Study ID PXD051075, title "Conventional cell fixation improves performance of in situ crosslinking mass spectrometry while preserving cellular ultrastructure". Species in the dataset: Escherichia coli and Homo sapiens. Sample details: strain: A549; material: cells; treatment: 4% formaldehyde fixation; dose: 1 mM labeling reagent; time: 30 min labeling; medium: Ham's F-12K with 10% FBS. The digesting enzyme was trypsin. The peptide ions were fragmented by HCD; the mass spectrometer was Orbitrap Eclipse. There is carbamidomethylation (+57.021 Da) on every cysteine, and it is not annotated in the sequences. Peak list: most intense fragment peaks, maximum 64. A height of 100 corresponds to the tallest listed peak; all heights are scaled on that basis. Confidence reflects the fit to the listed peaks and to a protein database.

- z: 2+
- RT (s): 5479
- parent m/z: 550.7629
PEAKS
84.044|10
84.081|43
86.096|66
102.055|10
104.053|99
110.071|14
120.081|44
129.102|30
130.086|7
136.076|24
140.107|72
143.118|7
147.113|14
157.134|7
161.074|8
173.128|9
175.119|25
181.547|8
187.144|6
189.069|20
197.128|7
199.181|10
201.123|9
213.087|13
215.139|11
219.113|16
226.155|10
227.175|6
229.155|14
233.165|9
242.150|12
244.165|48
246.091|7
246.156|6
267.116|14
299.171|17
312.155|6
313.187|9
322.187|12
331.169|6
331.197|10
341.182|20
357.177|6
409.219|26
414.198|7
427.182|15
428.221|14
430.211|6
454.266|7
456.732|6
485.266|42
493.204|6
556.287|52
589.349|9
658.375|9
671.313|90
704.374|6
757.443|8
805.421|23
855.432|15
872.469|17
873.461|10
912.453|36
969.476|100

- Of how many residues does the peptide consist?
  9 amino acid residues.

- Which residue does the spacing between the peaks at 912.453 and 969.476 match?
  Delta = 57.023; match: glycine (G) (residue mass 57.021).

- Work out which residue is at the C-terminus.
  R (arginine).

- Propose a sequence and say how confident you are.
  1. MGGK[+56.0262]DFSFR, strong

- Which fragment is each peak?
  y1 at 175.119 | y2 at 322.187 | y3 at 409.219 | y4 at 556.287 | y5 at 671.313 | y6 at 855.432 | y6²⁺ at 428.221 | y7 at 912.453 | y7²⁺ at 456.732 | y8 at 969.476 | b2 at 189.069 | b3 at 246.091 | b4 at 430.211 | a2 at 161.074 | GK[+56.0262] internal at 242.150 | GGK[+56.0262] internal at 299.171 | GK[+56.0262]D internal at 357.177 | GGK[+56.0262]D internal at 414.198 | imm. M at 104.053 | imm. F at 120.081

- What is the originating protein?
  Atlastin-3 (ATL3, Q6DD88, Homo sapiens), residues 404 to 412.

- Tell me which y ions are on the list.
  y1, y2, y3, y4, y5, y6, y7 and y8.